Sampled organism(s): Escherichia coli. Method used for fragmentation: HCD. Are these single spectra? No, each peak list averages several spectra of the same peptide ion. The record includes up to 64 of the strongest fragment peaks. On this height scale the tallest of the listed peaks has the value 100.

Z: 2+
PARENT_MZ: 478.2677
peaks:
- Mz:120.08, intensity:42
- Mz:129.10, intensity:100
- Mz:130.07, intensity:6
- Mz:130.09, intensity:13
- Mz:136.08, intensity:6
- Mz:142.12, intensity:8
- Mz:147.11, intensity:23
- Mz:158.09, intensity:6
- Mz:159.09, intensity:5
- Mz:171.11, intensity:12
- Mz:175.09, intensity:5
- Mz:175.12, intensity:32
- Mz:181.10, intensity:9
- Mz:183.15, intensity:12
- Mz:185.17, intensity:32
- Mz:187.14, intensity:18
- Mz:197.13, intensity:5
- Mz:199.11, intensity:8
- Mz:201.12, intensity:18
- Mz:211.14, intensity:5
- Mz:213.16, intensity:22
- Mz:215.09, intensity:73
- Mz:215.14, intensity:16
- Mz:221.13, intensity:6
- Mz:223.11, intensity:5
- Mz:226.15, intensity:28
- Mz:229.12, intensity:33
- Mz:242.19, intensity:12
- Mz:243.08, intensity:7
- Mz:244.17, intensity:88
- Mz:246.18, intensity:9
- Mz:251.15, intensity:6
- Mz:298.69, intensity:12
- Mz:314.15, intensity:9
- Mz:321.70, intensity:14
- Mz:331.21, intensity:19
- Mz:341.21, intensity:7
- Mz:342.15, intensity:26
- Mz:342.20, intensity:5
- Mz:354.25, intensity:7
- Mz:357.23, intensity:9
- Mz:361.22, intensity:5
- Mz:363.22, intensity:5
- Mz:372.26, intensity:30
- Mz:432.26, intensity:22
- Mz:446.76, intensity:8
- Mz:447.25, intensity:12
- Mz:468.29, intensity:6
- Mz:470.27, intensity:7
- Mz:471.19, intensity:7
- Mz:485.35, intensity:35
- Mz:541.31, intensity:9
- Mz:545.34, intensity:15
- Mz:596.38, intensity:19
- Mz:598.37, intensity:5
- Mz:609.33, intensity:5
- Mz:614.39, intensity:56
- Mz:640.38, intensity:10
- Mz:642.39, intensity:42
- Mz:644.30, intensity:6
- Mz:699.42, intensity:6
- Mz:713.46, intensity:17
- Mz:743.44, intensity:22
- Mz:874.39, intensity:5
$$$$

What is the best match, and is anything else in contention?
C[Pyro-carbamidomethyl]VVEIKPK
Posterior probability: 0.99

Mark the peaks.
129.10: y1-H2O, 244.17: y2, 215.09: a2, 614.39: y5, 485.35: y4, 372.26: y3, 226.15: y2-H2O, 342.15: b3, 147.11: y1, 596.38: y5-H2O, 713.46: y6, 130.09: y1-NH3, 298.69: y5-H2O^2, 314.15: a3, 357.23: y6^2, 243.08: b2, 471.19: b4, 354.25: y3-H2O, 468.29: int. EIKP, 342.20: int. VEI

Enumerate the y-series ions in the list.
y1, y2, y3, y4, y5 and y6.

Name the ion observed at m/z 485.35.
You are looking at y4 at m/z 485.35, which corresponds to the last 4 residues (IKPK), charge 1+.